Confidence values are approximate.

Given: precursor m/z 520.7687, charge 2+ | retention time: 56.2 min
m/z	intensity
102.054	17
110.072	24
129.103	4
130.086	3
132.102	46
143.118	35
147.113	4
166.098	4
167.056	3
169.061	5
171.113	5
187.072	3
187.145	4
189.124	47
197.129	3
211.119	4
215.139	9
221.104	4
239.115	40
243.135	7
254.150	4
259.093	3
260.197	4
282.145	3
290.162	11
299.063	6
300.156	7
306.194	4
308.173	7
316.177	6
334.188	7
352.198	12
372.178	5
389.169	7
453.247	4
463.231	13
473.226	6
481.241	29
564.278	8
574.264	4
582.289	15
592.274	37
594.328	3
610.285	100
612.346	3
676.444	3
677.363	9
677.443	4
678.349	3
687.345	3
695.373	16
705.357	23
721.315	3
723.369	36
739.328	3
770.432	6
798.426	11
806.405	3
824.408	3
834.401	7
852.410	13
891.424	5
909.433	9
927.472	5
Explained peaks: E immonium = 102.054, H immonium = 110.072, y1 = 132.102, int EG-H2O = 169.061, y2-H2O = 171.113, int EG = 187.072, int TI-CO = 187.145, y2 = 189.124, int TI-H2O = 197.129, a2 = 211.119, int TI = 215.139, b2-H2O = 221.104, b2 = 239.115, int IE = 243.135, int EE = 259.093, y3-H2O = 300.156, b3-H2O = 334.188, b3 = 352.198, int IEE = 372.178, a4 = 453.247, b4-H2O = 463.231, int TIEE = 473.226, b4 = 481.241, a5 = 582.289, b5-H2O = 592.274, b5 = 610.285, a6 = 695.373, b6-H2O = 705.357, b6 = 723.369, b7-H2O = 834.401, b7 = 852.410, b8-H2O = 891.424, b8 = 909.433
Best match: HTIEEIEGL [very high]
Mods: none
Calculated mass: 1039.5186 Da
Error: +4.1 ppm
Bond coverage: 7 of 8
Neutral mass: 1039.523 Da

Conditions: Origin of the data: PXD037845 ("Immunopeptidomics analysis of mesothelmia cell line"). In terms of species, the sample is from Homo sapiens. The experiment did not involve protease digestion of the sample. Instrument | Orbitrap Fusion.